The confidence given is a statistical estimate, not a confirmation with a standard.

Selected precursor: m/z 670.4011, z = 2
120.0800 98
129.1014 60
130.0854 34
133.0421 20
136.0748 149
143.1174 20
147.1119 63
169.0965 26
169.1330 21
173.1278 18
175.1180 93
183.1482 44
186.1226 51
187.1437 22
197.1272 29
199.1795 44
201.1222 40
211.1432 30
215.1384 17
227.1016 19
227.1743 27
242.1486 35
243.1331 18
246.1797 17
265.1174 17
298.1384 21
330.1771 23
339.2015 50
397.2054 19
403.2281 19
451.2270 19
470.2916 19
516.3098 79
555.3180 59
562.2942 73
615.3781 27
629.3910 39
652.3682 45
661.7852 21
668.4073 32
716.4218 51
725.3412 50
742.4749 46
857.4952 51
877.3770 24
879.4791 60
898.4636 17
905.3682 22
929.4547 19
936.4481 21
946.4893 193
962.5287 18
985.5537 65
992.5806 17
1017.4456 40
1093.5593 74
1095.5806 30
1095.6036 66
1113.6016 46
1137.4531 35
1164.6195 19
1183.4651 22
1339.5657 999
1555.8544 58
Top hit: LLQQDIILLDR (very likely)
PTMs: none
Chemical formula: C60H106N16O18
Theoretical neutral mass: 1338.7871 Da
Cleavages seen: 8 of 10
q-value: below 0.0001
Measured neutral mass: 1338.788 Da
Order taken from the database: L9-D10
Fragment ions:
* 175.1180 = y1
* 199.1795 = a2
* 227.1743 = b2
* 403.2281 = y3
* 516.3098 = y4
* 629.3910 = y5
* 742.4749 = y6
* 857.4952 = y7
* 985.5537 = y8
* 1095.6036 = y9-H2O
* 1113.6016 = y9

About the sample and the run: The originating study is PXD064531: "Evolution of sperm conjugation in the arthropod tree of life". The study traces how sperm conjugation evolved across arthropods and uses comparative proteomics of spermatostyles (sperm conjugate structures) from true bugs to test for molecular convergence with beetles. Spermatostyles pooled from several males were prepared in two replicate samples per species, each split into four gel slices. Sample details: organism: Cuerna striata; material: spermatostyles (pooled from several males); extract: SDS-PAGE gel slice, in-gel tryptic digest; fraction: gel slice 2. The protease used was trypsin. Spectra from Orbitrap Fusion Lumos.